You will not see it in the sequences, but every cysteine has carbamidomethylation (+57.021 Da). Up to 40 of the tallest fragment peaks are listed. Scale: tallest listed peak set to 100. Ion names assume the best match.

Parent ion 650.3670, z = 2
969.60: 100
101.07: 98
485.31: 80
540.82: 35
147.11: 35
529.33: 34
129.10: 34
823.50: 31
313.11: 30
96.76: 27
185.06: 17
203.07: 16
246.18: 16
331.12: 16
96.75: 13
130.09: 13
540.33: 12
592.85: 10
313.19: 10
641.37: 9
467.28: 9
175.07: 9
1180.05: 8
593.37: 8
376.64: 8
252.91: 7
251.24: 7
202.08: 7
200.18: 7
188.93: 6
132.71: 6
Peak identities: {"y1": 147.11, "y2": 246.18, "y5": 529.33, "y9": 969.60, "y9++": 485.31, "y11++": 592.85, "b2": 203.07, "b3": 331.12, "y1-H2O": 129.10, "y1-NH3": 130.09, "y10-H2O++": 540.33, "y10-NH3++": 540.82, "b2-H2O": 185.06, "b3-H2O": 313.11, "a2": 175.07, "prec-H2O++": 641.37, "internal-PSK": 313.19, "immonium Q": 101.07}
Best candidate: DSQPSKKPSVVK (almost certain)
Calculated monoisotopic mass: 1298.7194 Da
Precursor error: +0.0 ppm
Matched intensity: 80%
Cleavages seen: 6 of 11
Measured neutral mass: 1298.719 Da
Order taken from the database: P4-K7, P8-V10

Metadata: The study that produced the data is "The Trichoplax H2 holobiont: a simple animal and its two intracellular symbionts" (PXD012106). The biological material was derived from Trichoplax sp. H2. Protease: trypsin. MS instrument: Q Exactive | fragmentation: HCD.